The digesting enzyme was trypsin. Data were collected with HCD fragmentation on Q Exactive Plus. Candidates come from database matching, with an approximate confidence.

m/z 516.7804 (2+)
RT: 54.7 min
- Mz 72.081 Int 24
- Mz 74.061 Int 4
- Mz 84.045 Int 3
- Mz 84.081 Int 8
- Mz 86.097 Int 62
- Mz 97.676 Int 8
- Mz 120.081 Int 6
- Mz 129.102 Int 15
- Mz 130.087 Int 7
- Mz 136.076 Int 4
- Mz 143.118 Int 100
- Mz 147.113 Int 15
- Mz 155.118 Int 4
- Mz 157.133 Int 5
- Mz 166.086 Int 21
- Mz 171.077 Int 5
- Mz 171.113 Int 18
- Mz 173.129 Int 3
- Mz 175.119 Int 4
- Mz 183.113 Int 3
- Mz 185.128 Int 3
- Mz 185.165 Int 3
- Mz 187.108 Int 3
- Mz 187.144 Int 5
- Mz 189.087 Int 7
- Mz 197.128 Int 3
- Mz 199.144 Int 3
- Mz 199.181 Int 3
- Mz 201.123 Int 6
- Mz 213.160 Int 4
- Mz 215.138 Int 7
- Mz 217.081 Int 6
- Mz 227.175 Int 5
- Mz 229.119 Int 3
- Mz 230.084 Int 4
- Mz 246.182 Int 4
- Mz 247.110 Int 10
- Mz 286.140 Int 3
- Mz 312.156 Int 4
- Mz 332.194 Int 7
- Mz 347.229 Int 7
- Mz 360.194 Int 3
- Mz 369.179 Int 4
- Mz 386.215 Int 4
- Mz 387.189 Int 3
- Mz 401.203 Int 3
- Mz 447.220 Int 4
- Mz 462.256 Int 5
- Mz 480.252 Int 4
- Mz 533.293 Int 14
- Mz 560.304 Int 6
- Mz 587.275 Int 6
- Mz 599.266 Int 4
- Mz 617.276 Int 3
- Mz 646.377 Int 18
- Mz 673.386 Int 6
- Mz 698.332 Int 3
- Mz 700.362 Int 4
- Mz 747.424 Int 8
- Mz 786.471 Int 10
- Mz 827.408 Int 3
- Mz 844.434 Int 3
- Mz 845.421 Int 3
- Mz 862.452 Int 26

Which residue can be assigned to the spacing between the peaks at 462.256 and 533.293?
gap=71.037; residue=alanine (A); residue mass=71.037

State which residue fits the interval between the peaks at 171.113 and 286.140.
The gap comes to 115.027. The residue that fits is asparagine (N) with deamidation, residue mass 115.027.

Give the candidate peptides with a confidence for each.
GLN(+0.98)TLADTVK - confident

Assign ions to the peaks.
[(147.113, "y1"), (246.182, "y2"), (347.229, "y3"), (462.256, "y4"), (533.293, "y5"), (646.377, "y6"), (747.424, "y7"), (862.452, "y8"), (171.113, "b2"), (286.140, "b3"), (387.189, "b4"), (129.102, "y1-H2O"), (130.087, "y1-NH3"), (844.434, "y8-H2O"), (845.421, "y8-NH3"), (369.179, "b4-H2O"), (143.118, "a2"), (157.133, "int. LA-CO"), (173.129, "int. TV-CO"), (183.113, "int. TV-H2O"), (185.128, "int. LA"), (187.144, "int. TL-CO"), (189.087, "int. N(+0.98)T-CO"), (197.128, "int. TL-H2O"), (201.123, "int. TV"), (215.138, "int. TL"), (217.081, "int. N(+0.98)T"), (229.119, "int. LN(+0.98)"), (401.203, "int. N(+0.98)TLA"), (72.081, "immonium V"), (74.061, "immonium T"), (84.081, "immonium K-NH3"), (86.097, "immonium L/I")]

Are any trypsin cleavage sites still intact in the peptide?
It has none.